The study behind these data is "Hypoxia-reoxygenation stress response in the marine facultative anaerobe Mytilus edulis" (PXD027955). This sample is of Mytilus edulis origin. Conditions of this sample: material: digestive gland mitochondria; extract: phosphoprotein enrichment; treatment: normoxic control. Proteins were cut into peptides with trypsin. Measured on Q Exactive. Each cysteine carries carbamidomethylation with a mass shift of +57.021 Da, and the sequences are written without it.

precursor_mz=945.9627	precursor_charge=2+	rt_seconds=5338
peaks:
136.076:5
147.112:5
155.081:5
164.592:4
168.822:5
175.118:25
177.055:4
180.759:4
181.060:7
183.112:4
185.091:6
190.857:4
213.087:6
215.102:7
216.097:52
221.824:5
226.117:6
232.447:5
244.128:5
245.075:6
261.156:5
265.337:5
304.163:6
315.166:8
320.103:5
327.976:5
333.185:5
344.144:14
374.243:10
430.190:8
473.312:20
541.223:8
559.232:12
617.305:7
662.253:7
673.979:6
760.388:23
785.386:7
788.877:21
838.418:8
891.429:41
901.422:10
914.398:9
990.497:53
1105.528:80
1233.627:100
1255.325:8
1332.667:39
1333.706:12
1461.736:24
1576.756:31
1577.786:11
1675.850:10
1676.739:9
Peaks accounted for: y1+ at 175.118, internal VD at 215.102, b2+ at 216.097, internal KD at 244.128, internal DE at 245.075, y2+ at 304.163, b3+ at 315.166, internal VDE at 344.144, b4+ at 430.190, b5-H2O+ at 541.223, b5+ at 559.232, y10++ at 617.305, y6+ at 760.388, b14-H2O++ at 785.386, y13++ at 788.877, y14++ at 838.418, y7+ at 891.429, b8+ at 901.422, y8+ at 990.497, y9+ at 1105.528, y10+ at 1233.627, y12+ at 1461.736, y13+ at 1576.756, y14+ at 1675.850
Candidates:
1) SQVDEVKDVMTQNIER | 99%
Chemical formula: C77H131N23O30S
Calculated mass: 1889.9153 Da
Share of listed intensity explained: 71%
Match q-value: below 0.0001
Protein match: Vesicle-associated membrane protein 7 (MEDL_2442, A0A8S3PT60)
Residues: 99-114
Species: Mytilus edulis
Residues whose order the peaks leave open: S1-Q2, T11-I14